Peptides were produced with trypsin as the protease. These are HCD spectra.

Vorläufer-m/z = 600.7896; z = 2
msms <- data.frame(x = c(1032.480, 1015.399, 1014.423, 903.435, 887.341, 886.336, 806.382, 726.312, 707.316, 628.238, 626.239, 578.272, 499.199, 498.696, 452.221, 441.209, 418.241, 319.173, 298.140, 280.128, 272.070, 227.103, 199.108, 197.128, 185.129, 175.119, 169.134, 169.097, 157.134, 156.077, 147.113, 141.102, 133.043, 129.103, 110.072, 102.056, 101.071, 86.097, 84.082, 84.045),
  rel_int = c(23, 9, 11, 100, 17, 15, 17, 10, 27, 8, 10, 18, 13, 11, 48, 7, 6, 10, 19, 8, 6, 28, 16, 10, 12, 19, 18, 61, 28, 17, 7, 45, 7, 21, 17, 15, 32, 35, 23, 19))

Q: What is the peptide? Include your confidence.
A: APEPVEC[+57.0215]VGSR
Posterior probability: 0.99

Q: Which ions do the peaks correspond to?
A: imm(E-H2O) = 84.045; imm(E) = 102.056; imm(C(cam)) = 133.043; a2 = 141.102; b2 = 169.097; int(PV-CO) = 169.134; y1 = 175.119; int(PV) = 197.128; int(PE-CO) = 199.108; int(PE) = 227.103; b3-H2O = 280.128; b3 = 298.140; y3 = 319.173; y4 = 418.241; y8^2 = 452.221; y5 = 578.272; y6 = 707.316; y7 = 806.382; y8 = 903.435; y9 = 1032.480

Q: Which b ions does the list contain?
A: b2 and b3.

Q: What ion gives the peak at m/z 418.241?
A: The m/z 418.241 peak is y4, meaning the last 4 residues (VGSR), charge 1+.

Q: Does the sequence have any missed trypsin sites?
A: No missed cleavages.